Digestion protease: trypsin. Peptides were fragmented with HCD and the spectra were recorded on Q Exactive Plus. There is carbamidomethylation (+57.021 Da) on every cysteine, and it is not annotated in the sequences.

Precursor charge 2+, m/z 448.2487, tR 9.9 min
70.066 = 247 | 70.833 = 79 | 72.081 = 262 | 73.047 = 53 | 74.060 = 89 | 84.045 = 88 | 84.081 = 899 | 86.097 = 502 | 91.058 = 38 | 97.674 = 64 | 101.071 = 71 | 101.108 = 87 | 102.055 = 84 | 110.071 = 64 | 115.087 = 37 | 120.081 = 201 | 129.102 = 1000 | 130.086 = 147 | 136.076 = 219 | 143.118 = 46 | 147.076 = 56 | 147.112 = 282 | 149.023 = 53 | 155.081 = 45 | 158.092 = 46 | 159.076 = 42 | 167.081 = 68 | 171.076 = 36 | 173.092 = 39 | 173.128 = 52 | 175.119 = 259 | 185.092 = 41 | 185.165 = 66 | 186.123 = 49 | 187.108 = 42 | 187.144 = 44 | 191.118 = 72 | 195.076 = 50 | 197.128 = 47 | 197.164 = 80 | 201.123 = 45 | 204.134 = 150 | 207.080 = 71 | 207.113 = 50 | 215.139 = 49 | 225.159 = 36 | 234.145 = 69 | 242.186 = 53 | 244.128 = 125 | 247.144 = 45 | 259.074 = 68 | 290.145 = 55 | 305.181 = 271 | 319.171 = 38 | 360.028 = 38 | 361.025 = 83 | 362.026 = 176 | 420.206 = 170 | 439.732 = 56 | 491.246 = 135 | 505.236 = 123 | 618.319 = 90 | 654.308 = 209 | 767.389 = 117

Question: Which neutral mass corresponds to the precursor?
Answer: 894.483 Da, i.e. (m/z − 1.00728) × 2.

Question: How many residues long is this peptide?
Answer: Its length is 8 residues.

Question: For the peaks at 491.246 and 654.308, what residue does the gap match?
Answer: Delta = 163.062; match: tyrosine (Y) (residue mass 163.063).

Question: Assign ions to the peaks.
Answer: imm(T) at 74.060, imm(K-NH3) at 84.081, imm(L/I) at 86.097, a1 at 101.108, y1-H2O at 129.102, y1-NH3 at 130.086, imm(Y) at 136.076, y1 at 147.112, y2-H2O at 186.123, y2-NH3 at 187.108, y2 at 204.134, b2-NH3 at 225.159, b2 at 242.186, y3 at 305.181, y4 at 420.206, parent-NH3^2 at 439.732, y5 at 491.246, y6 at 654.308, y7 at 767.389

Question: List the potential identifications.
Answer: {"KLYAN[Deamidated]TGK": 0.99}